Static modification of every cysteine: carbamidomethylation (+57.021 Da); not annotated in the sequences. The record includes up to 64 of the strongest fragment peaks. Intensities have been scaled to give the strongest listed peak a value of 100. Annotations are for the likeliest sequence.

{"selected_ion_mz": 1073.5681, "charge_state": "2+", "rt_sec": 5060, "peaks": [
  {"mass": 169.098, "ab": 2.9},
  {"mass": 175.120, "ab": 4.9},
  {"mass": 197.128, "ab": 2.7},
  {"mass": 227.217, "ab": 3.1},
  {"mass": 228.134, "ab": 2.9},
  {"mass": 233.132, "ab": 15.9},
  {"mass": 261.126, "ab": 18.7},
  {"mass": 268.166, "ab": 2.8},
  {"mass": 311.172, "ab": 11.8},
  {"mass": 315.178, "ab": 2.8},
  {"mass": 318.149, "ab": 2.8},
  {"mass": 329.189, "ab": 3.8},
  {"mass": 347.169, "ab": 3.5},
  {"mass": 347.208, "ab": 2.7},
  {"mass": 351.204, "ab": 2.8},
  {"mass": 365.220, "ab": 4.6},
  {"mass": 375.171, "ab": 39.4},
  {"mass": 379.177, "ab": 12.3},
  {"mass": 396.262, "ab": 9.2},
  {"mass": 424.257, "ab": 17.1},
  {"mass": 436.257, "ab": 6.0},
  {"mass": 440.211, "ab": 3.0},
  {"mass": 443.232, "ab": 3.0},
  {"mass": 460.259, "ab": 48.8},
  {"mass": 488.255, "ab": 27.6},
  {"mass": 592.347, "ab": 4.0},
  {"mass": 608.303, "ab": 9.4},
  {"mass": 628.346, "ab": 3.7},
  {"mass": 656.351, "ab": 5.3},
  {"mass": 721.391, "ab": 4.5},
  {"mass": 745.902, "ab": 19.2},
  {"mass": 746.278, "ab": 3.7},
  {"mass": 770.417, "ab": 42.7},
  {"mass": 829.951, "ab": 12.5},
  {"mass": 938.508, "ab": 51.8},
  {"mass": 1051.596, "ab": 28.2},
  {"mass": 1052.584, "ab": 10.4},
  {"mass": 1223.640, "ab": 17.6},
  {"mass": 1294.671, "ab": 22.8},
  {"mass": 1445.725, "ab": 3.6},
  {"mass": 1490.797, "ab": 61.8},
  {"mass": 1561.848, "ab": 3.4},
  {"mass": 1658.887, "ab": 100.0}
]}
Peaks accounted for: [(175.120, "y1 +R"), (347.208, "y3 +TA"), (770.417, "y8"), (938.508, "y10 +PA"), (1051.596, "y11 +L"), (1223.640, "y13 +GD"), (1294.671, "y14 +A"), (1490.797, "y16 +PV"), (745.902, "y16(2+)"), (1561.848, "y17 +A"), (1658.887, "y18 +P"), (829.951, "y18(2+)"), (261.126, "b2 +M[+15.9949]L"), (318.149, "b3 +G"), (375.171, "b4 +G"), (488.255, "b5 +L"), (656.351, "b7 +PA"), (329.189, "y3-H2O"), (197.128, "b2-CH4SO"), (311.172, "b4-CH4SO"), (424.257, "b5-CH4SO"), (592.347, "b7-CH4SO"), (233.132, "a2"), (460.259, "a5"), (628.346, "a7"), (169.098, "internal PA"), (228.134, "internal LGG"), (268.166, "internal GLP"), (365.220, "internal PAPV"), (436.257, "internal PAPVA"), (440.211, "internal PVAGD")]
Call: M[+15.9949]LGGLPAPVAGDLPAPGPTATAR (confidence 0.99)
Monoisotopic mass: 2145.1252 Da; Precursor mass error: -1.7 ppm; Matched intensity: 90%; Backbone bonds with an ion: 13 of 22; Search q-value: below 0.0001; Taxon: Paracoccus denitrificans; Observed mass: 2145.122 Da; Order not fixed by the main ion series: M1-L2, P8-V9, G11-D12, P14-A15, P16-A20, T21-A22

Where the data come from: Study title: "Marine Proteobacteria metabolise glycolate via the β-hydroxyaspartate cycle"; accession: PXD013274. The analysed material came from Paracoccus denitrificans PD1222. Sample conditions: strain: PD1222; material: cells; time: mid-exponential phase; extract: SDS lysate, tryptic peptides (SP3). The sample was digested using trypsin. The mass spectrometer was Q Exactive.